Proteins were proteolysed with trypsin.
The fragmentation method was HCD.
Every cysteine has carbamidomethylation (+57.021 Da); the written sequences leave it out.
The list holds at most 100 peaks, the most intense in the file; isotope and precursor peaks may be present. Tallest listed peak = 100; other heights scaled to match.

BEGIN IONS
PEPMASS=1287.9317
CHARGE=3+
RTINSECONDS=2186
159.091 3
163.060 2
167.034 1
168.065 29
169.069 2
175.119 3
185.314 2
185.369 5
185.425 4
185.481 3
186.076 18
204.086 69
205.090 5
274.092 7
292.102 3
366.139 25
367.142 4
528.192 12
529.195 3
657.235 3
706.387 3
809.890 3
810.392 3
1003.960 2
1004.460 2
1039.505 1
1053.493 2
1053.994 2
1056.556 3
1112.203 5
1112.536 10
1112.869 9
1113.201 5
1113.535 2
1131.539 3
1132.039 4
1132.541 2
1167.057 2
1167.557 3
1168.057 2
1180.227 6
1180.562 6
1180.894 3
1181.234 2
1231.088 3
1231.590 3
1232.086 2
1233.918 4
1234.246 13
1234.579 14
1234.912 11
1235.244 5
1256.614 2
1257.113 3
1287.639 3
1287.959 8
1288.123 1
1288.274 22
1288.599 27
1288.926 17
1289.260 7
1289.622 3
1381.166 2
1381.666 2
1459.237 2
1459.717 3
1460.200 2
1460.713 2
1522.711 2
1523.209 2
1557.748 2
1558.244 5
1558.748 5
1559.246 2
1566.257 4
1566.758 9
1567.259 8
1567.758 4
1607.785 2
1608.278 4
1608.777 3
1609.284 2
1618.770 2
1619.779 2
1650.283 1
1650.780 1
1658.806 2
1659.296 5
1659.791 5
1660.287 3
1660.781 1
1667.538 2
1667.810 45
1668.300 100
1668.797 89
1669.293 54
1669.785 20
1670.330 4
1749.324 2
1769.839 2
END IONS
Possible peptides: none found